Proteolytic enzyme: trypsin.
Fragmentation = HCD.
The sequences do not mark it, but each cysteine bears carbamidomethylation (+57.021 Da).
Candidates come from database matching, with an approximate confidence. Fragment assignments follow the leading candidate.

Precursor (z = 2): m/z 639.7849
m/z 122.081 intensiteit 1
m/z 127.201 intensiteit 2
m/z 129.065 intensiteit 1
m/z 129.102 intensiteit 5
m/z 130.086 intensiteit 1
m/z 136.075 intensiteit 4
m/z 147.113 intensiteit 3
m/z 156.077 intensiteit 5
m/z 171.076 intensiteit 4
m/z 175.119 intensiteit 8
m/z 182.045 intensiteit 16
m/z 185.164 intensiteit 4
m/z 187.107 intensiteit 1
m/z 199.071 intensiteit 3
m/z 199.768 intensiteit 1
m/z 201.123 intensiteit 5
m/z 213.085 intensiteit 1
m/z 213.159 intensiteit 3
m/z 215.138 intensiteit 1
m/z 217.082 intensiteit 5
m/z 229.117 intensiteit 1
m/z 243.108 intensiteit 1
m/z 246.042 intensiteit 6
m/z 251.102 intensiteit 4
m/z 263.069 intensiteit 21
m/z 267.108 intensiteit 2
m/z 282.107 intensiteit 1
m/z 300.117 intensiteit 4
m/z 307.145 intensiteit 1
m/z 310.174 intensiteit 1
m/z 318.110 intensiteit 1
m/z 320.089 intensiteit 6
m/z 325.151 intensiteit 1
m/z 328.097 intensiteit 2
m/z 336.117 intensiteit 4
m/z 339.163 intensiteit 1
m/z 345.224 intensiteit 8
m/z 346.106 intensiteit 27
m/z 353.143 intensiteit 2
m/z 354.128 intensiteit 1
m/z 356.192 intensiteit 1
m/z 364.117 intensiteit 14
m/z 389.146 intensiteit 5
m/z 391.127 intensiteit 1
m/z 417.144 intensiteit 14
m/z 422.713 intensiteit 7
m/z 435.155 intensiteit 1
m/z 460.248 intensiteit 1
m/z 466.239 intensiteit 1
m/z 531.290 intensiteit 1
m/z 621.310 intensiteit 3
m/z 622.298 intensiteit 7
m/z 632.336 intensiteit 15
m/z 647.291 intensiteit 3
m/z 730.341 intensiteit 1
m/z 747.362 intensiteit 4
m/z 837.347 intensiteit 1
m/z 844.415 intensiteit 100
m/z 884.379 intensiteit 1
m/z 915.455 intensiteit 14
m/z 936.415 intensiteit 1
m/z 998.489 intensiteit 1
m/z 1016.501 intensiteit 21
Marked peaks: 175.12 -> y1 +R; 345.22 -> y3 +AV; 460.25 -> y4 +D; 531.29 -> y5 +A; 632.34 -> y6 +T; 747.36 -> y7 +D; 844.42 -> y8 +P; 422.71 -> y8++; 915.46 -> y9 +A; 1016.50 -> y10 +T; 263.07 -> b2 +DM[Oxidation]; 364.12 -> b3 +T; 435.16 -> b4 +A; 730.34 -> y7-NH3; 998.49 -> y10-H2O; 199.07 -> b2-CH4SO; 300.12 -> b3-CH4SO; 346.11 -> b3-H2O; 417.14 -> b4-H2O; 213.09 -> int PD; 217.08 -> int DT
Rank 1: DM[Oxidation]TAPDTADAVR
Posterior probability: 0.99
Formula: C50H83N15O22S
Share of listed intensity explained: 70%
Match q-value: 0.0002